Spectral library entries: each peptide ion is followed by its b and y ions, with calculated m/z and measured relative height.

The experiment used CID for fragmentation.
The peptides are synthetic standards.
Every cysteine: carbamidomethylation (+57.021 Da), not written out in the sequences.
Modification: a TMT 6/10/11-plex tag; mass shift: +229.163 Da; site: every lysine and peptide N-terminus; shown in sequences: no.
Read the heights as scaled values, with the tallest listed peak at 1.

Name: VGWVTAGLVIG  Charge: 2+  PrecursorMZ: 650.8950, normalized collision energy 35
529.334|0.200 y(6)
572.339|0.200 b(3)
630.382|0.200 y(7)
671.408|0.400 b(4)
900.514|0.200 b(7)
1013.598|0.800 b(8)
1112.667|1.000 b(9)

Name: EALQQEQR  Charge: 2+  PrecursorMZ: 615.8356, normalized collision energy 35
175.119|0.020 y(1)
303.178|0.650 y(2)
344.672|0.020 y(5)++
359.213|0.280 b(1)
430.250|0.260 b(2)
432.220|0.040 y(3)
543.334|0.500 b(3)
560.279|0.130 y(4)
671.393|0.470 b(4)
688.337|0.170 y(5)
799.451|0.350 b(5)
801.421|0.180 y(6)
872.458|0.420 y(7)
928.494|1.000 b(6)
1056.552|0.230 b(7)

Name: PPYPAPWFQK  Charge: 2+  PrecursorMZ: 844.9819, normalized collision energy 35
327.223|0.020 b(1)
376.276|0.250 y(1)
424.276|0.030 b(2)
467.771|0.020 y(5)++
504.334|0.170 y(2)
551.816|0.020 y(7)++
587.339|0.700 b(3)
633.348|0.020 y(8)++
651.403|0.210 y(3)
681.874|0.010 y(9)++
684.392|0.040 b(4)
755.429|0.480 b(5)
837.482|0.090 y(4)
934.535|0.640 y(5)
1005.572|0.090 y(6)
1038.561|0.090 b(7)
1102.625|1.000 y(7)
1185.629|0.140 b(8)
1265.688|0.080 y(8)
1313.688|0.200 b(9)
1362.741|0.400 y(9)

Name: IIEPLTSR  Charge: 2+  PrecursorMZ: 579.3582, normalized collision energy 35
175.119|0.060 y(1)
262.151|0.020 y(2)
343.254|0.440 b(1)
363.199|0.020 y(3)
456.338|0.330 b(2)
573.336|1.000 y(5)
585.381|0.600 b(3)
682.434|0.040 b(4)
702.378|0.180 y(6)
795.518|0.330 b(5)
815.462|0.690 y(7)
896.565|0.160 b(6)
983.597|0.120 b(7)

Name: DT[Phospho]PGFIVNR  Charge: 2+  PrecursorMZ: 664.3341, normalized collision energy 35
345.197|0.060 b(1)
388.230|0.020 y(3)
501.314|0.020 y(4)
526.211|0.270 b(2)
648.383|0.040 y(5)
802.457|1.000 y(7)
827.354|0.020 b(5)
940.438|0.010 b(6)
983.471|0.030 y(8)
1039.506|0.010 b(7)
1153.549|0.010 b(8)

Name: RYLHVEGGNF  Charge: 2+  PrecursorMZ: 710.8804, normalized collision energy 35
386.271|0.090 b(1)
394.172|0.010 y(4)
449.777|0.110 b(5)++
514.298|0.580 b(6)++
523.215|0.030 y(5)
542.809|0.100 b(7)++
549.335|0.040 b(2)
571.319|0.130 b(8)++
622.283|0.040 y(6)
628.341|1.000 b(9)++
662.419|0.110 b(3)
759.342|0.090 y(7)
799.478|0.130 b(4)
872.426|0.020 y(8)
898.546|0.100 b(5)
1027.589|0.030 b(6)
1035.489|0.030 y(9)
1141.632|0.010 b(8)